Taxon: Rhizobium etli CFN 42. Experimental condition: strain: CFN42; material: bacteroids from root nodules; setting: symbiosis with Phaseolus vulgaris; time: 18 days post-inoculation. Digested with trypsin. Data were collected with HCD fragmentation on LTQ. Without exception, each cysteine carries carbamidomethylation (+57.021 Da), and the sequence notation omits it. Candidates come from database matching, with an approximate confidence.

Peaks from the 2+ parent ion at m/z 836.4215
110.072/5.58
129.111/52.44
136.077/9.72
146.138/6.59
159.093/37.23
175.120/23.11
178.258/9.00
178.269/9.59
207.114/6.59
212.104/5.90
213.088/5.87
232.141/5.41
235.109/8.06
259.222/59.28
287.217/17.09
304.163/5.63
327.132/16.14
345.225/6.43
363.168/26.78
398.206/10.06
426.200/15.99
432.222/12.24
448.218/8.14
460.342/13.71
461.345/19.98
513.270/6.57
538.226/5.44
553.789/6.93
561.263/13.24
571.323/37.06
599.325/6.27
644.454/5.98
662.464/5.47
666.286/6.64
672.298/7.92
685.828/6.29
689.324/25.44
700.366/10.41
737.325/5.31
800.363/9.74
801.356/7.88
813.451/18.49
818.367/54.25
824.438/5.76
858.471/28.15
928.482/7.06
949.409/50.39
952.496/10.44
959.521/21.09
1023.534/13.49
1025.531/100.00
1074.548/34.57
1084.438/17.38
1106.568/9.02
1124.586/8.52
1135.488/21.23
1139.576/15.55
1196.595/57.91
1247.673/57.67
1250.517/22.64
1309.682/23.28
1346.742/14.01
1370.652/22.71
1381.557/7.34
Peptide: YAQLGNPDLEPEIGR, 0.99
Mods: none | Elemental formula: C73H114N20O25 | Calculated monoisotopic mass: 1670.8264 Da | Precursor mass error: +1.2 ppm | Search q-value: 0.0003 | Species: Rhizobium etli | Order not fixed by the main ion series: Y1-A2, P11-E12
Ion assignments: 1025.531 [y9], 1196.595 [y11], 571.323 [y5], 363.168 [b3], 1309.682 [y12], 175.120 [y1], 813.451 [y7], 327.132 [internal NPD], 1139.576 [y10], 700.366 [y6], 136.077 [Y immonium], 235.109 [b2], 928.482 [y8], 207.114 [a2], 513.270 [y9 2+], 345.225 [y3], 232.141 [y2]